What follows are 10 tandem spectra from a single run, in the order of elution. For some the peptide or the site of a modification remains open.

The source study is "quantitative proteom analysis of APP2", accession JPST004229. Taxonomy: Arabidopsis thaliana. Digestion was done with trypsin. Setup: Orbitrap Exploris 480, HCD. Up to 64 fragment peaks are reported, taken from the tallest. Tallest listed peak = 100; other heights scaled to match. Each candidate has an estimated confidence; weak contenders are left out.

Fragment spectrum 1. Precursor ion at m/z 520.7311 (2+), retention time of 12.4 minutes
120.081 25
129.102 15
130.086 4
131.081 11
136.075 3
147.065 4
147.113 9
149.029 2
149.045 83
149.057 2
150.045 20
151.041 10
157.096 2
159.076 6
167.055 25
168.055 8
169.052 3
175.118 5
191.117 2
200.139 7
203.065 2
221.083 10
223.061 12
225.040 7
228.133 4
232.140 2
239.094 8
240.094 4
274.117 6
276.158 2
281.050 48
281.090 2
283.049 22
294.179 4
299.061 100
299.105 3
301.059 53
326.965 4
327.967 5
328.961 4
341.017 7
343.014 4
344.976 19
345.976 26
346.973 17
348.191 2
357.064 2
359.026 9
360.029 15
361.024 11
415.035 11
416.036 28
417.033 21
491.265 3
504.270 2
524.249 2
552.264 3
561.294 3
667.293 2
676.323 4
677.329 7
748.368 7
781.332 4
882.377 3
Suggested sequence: SATNDFEEK
ID confidence: 0.90
Modifications: none; Formula: C43H65N11O19; Mass error: +1.8 ppm; Cleavages seen: 6 of 8
Fragment assignments: 147.113 -> y(1), 276.158 -> y(2), 552.264 -> y(4), 667.293 -> y(5), 781.332 -> y(6), 882.377 -> y(7), 159.076 -> b(2), 129.102 -> y(1)-18, 130.086 -> y(1)-17, 131.081 -> a(2), 120.081 -> immonium F

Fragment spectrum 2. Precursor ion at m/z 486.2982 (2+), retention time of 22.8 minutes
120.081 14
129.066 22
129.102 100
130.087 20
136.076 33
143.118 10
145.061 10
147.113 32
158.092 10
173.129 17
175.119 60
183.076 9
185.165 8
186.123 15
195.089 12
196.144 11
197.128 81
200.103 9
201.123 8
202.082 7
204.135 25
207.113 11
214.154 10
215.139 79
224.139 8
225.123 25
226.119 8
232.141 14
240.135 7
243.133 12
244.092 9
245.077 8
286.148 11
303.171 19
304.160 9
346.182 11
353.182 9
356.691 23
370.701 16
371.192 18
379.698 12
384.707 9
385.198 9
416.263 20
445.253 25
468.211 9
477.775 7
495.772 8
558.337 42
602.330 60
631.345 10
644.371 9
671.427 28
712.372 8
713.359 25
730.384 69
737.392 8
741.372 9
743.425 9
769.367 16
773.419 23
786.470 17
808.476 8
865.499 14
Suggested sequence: GKDVAIAGLK
ID confidence: 0.60
Fragment assignments: 147.113 -> y(1), 786.470 -> y(8), 186.123 -> b(2), 129.102 -> y(1)-18, 130.087 -> y(1)-17, 477.775 -> prec-17^2
Another precursor seems to contribute: QLVNHGHILVNGR/3 at m/z 486.28, with 175.119 -> y(1), 232.141 -> y(2), 346.182 -> y(3), 445.253 -> y(4), 558.337 -> y(5), 808.476 -> y(7), 865.499 -> y(8)

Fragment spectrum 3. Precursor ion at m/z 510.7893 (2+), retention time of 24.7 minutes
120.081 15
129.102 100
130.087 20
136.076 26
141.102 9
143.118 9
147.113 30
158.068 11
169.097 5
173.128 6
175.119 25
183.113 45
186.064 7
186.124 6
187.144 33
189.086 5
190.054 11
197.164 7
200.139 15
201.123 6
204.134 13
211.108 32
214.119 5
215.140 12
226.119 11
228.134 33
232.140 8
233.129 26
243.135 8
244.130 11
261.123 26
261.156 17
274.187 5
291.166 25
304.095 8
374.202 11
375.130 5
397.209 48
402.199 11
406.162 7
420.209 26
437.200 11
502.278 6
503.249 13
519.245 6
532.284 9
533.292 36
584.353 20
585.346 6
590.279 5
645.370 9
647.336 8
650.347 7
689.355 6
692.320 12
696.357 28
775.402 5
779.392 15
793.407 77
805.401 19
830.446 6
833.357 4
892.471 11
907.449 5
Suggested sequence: KLEEFINK
ID confidence: 0.90
Modifications: none; Formula: C47H77N11O14; Mass error: -1.1 ppm; Cleavages seen: 6 of 7
Fragment assignments: 147.113 -> y(1), 261.156 -> y(2), 650.347 -> y(5), 779.392 -> y(6), 892.471 -> y(7), 647.336 -> b(5), 129.102 -> y(1)-18, 130.087 -> y(1)-17, 244.130 -> y(2)-17, 502.278 -> prec-17^2, 120.081 -> immonium F
Another precursor seems to contribute: LNPYIESGK/2 at m/z 510.77, with 204.134 -> y(2), 228.134 -> b(2), 291.166 -> y(3), 420.209 -> y(4), 533.292 -> y(5), 696.357 -> y(6), 793.407 -> y(7), 907.449 -> y(8)

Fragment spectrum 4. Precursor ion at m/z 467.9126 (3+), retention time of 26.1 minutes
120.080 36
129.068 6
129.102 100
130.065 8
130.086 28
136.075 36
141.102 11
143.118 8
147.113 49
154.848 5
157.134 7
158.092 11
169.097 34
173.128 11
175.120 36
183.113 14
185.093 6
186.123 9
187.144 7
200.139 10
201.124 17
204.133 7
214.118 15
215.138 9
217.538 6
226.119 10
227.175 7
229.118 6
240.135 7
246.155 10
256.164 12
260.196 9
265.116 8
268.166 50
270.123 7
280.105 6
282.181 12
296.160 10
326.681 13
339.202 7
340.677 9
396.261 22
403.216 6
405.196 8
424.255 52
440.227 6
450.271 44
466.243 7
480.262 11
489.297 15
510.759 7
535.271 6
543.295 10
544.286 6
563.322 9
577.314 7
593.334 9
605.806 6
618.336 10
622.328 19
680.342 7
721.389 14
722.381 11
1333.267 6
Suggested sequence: GRETVHELFGTR
ID confidence: 0.99
Modifications: none; Formula: C60H96N20O19; Mass error: -0.1 ppm; Cleavages seen: 6 of 11
Fragment assignments: 175.120 -> y(1), 480.262 -> y(4), 593.334 -> y(5), 722.381 -> y(6), 543.295 -> b(5), 680.342 -> b(6), 340.677 -> b(6)^2, 405.196 -> b(7)^2, 535.271 -> b(9)^2, 158.092 -> y(1)-17, 605.806 -> b(11)-17^2, 120.080 -> immonium F

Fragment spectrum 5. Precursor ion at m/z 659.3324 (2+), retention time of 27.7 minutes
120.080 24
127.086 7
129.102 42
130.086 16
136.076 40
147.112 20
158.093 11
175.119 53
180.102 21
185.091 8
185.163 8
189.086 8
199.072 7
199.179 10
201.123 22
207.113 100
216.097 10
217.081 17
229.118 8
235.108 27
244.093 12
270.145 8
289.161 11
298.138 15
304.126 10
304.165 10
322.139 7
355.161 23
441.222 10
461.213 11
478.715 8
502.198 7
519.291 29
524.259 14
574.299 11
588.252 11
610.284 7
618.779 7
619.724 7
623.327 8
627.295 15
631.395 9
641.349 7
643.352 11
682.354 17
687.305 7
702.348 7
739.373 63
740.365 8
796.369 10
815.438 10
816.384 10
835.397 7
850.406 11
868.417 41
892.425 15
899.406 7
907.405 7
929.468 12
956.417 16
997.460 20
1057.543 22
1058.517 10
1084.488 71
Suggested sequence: LM[Oxidation]QNLQLGDNR
ID confidence: 0.90
Modifications: oxidation on M2; Formula: C53H92N18O19S; Mass error: -0.3 ppm; Cleavages seen: 8 of 10
Fragment assignments: 175.119 -> y(1), 289.161 -> y(2), 461.213 -> y(4), 574.299 -> y(5), 702.348 -> y(6), 815.438 -> y(7), 929.468 -> y(8), 1057.543 -> y(9), 158.093 -> y(1)-17
Another precursor seems to contribute: SFSEEGYGSVTR/2 at m/z 659.80, with 235.108 -> b(2), 322.139 -> b(3), 519.291 -> y(5), 682.354 -> y(6), 739.373 -> y(7), 868.417 -> y(8), 997.460 -> y(9), 1084.488 -> y(10)

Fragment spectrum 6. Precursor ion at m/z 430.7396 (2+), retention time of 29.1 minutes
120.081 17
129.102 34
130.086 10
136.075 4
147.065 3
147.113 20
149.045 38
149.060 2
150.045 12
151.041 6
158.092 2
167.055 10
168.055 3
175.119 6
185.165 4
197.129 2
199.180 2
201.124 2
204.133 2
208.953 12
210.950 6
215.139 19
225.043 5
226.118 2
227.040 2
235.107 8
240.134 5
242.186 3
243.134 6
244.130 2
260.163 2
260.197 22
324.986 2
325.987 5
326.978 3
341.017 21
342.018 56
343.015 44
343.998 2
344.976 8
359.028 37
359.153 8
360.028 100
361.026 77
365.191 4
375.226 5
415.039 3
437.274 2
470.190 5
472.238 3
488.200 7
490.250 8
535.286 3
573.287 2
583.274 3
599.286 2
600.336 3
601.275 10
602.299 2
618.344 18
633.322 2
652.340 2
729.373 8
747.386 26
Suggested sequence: IEKDDLK
ID confidence: 0.98
Modifications: none; Formula: C37H65N9O14; Mass error: -0.5 ppm; Cleavages seen: 6 of 6
Fragment assignments: 147.113 -> y(1), 260.197 -> y(2), 375.226 -> y(3), 490.250 -> y(4), 618.344 -> y(5), 747.386 -> y(6), 243.134 -> b(2), 129.102 -> y(1)-18, 130.086 -> y(1)-17, 242.186 -> y(2)-18, 472.238 -> y(4)-18, 600.336 -> y(5)-18, 729.373 -> y(6)-18, 365.191 -> y(6)-18^2, 583.274 -> b(5)-18, 215.139 -> a(2), 359.153 -> internal KDD, 488.200 -> internal EKDD

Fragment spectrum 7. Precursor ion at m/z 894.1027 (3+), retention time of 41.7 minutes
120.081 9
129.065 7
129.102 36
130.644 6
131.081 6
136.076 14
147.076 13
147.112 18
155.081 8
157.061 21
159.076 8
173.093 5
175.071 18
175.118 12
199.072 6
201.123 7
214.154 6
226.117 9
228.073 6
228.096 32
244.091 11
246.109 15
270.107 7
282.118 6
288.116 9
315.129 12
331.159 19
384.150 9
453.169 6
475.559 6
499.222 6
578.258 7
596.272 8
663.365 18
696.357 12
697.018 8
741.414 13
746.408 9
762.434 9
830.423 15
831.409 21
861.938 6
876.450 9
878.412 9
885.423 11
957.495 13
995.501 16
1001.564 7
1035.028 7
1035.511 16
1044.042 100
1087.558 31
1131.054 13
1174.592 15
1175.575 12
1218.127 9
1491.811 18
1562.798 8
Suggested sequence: SSASSSSPPENSAPEKFDLVSSTQLK
ID confidence: 0.90
Modifications: none; Formula: C113H182N30O45; Mass error: -0.5 ppm; Cleavages seen: 11 of 25
Fragment assignments: 147.112 -> y(1), 663.365 -> y(6), 762.434 -> y(7), 1491.811 -> y(13), 746.408 -> y(13)^2, 995.501 -> y(18)^2, 1044.042 -> y(19)^2, 1087.558 -> y(20)^2, 1131.054 -> y(21)^2, 1174.592 -> y(22)^2, 175.071 -> b(2), 246.109 -> b(3), 129.102 -> y(1)-18, 1035.028 -> y(19)-18^2, 1035.511 -> y(19)-17^2, 157.061 -> b(2)-18, 228.096 -> b(3)-18, 315.129 -> b(4)-18, 147.076 -> a(2), 131.081 -> internal SA-28, 159.076 -> internal SA, 244.091 -> internal EN, 596.272 -> internal PPENSA, 120.081 -> immonium F

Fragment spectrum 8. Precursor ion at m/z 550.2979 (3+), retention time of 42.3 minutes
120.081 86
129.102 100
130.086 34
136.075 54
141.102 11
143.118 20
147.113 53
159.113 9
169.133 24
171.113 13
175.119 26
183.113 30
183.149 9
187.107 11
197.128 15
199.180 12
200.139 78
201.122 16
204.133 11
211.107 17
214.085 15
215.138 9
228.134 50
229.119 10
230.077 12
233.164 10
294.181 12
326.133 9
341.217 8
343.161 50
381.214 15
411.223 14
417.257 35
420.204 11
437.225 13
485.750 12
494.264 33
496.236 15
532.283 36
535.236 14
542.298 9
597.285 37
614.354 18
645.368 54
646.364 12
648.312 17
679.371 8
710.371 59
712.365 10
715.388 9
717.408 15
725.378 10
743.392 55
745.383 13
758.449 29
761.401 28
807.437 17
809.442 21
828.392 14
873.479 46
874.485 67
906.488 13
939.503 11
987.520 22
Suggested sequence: KVGLTDEPVITDSFK
ID confidence: 0.99
Modifications: none; Formula: C74H121N17O25; Mass error: -0.0 ppm; Cleavages seen: 9 of 14
Fragment assignments: 147.113 -> y(1), 294.181 -> y(2), 381.214 -> y(3), 496.236 -> y(4), 597.285 -> y(5), 710.371 -> y(6), 809.442 -> y(7), 906.488 -> y(8), 614.354 -> b(6), 743.392 -> b(7), 939.503 -> b(9), 129.102 -> y(1)-18, 130.086 -> y(1)-17, 725.378 -> b(7)-18, 120.081 -> immonium F

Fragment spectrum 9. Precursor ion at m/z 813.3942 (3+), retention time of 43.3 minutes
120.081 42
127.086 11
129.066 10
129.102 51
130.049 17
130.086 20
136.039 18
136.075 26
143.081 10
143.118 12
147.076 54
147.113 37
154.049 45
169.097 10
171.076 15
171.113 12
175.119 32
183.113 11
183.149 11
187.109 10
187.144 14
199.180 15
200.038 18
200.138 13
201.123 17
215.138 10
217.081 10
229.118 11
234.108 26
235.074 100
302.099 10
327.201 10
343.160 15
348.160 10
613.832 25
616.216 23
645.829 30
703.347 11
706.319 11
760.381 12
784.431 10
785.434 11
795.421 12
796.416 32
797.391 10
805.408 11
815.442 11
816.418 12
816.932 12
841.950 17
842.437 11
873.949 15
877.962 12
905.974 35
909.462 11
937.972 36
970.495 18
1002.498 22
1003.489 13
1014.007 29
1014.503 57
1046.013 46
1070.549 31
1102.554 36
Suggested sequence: SM[Oxidation]ISEGADIIDIGAQSTRPM[Oxidation]ASR
ID confidence: 0.90
Modifications: oxidation on M2 and oxidation on M20; Formula: C98H168N30O38S2; Mass error: +1.2 ppm; Cleavages seen: 10 of 22
Fragment assignments: 175.119 -> y(1), 645.829 -> y(12)^2, 703.347 -> y(13)^2, 816.418 -> y(15)^2, 873.949 -> y(16)^2, 909.462 -> y(17)^2, 937.972 -> y(18)^2, 1002.498 -> y(19)^2, 1046.013 -> y(20)^2, 1102.554 -> y(21)^2, 235.074 -> b(2), 348.160 -> b(3), 613.832 -> y(12)-64^2, 784.431 -> y(15)-64^2, 841.950 -> y(16)-64^2, 905.974 -> y(18)-64^2, 970.495 -> y(19)-64^2, 1014.007 -> y(20)-64^2, 1070.549 -> y(21)-64^2, 171.076 -> b(2)-64, 1014.503 -> y(20)-64^2+i

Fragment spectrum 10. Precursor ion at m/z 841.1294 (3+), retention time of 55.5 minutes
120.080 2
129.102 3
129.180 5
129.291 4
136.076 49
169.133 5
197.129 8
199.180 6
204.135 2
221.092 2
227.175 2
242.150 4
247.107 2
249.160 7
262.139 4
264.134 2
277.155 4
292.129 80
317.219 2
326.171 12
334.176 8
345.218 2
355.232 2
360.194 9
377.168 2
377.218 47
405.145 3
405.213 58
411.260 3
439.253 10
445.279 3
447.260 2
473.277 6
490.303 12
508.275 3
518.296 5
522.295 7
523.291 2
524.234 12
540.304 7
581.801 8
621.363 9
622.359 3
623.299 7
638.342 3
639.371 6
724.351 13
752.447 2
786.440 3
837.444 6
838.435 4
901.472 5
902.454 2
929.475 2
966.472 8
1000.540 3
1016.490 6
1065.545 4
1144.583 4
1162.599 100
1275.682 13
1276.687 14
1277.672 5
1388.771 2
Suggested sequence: ILDLHDALIELLPDIESVFDLK
ID confidence: 0.90
Modifications: none; Formula: C117H189N25O36; Mass error: -2.5 ppm; Cleavages seen: 9 of 21
Fragment assignments: 522.295 -> y(4), 621.363 -> y(5), 837.444 -> y(7), 1065.545 -> y(9), 1162.599 -> y(10), 581.801 -> y(10)^2, 1275.682 -> y(11), 638.342 -> y(11)^2, 1388.771 -> y(12), 227.175 -> b(2), 786.440 -> b(14)^2, 1000.540 -> b(18)^2, 129.102 -> y(1)-18, 1144.583 -> y(10)-18, 199.180 -> a(2), 326.171 -> internal LPD, 334.176 -> internal SVF, 439.253 -> internal LLPD, 120.080 -> immonium F, 1276.687 -> y(11)+i